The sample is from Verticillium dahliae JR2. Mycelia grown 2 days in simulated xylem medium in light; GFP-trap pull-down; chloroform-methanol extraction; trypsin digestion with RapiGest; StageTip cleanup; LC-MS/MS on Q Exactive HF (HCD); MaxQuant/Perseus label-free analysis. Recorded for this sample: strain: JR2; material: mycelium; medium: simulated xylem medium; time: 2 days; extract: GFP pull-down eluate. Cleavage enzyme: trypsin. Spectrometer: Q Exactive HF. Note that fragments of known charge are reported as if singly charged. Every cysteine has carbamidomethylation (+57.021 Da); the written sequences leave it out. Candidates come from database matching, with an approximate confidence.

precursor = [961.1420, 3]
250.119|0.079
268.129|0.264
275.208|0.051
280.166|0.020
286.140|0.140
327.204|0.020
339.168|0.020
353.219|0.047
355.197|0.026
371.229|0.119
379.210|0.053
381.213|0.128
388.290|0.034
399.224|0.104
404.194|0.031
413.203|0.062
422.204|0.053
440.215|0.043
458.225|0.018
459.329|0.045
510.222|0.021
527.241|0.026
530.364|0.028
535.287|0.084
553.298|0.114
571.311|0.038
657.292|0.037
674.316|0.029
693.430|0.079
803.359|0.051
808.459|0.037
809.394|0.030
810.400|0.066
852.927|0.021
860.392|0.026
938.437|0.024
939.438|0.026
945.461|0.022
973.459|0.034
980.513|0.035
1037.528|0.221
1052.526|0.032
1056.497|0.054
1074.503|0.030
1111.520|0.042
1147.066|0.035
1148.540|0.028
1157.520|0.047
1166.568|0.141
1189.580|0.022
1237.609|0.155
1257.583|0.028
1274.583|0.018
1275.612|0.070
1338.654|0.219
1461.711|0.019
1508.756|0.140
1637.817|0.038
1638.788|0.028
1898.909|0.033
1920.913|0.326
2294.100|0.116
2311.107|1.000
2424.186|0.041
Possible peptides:
1. TAPSTIPSIDNFEGLTAEGGDDYAALKK (near certain, 99%)
Modified residues: none
Formula: C126H197N31O46
Monoisotopic mass: 2880.4029 Da
Precursor neutral mass: 2880.404 Da
Residues the ladder does not order: T1-T5, P7-D10, N11-F12, G14-L15, G20-D21
Assignments:
268.129	internal PST-H2O
275.208	y2
286.140	internal PST
339.168	b4-H2O
388.290	y3
399.224	internal PSTI
413.203	internal PSID
440.215	b5-H2O
458.225	b5
459.329	y4
530.364	y5
553.298	b6-H2O
571.311	b6
674.316	internal PSIDNF
693.430	y6
808.459	y7
810.400	y16-H2O^2
980.513	y9
1037.528	y10
1147.066	y22-H2O^2
1166.568	y11
1237.609	y12
1338.654	y13
1508.756	y15
1637.817	y16
1898.909	y18
2294.100	y22-NH3
2311.107	y22
2424.186	y23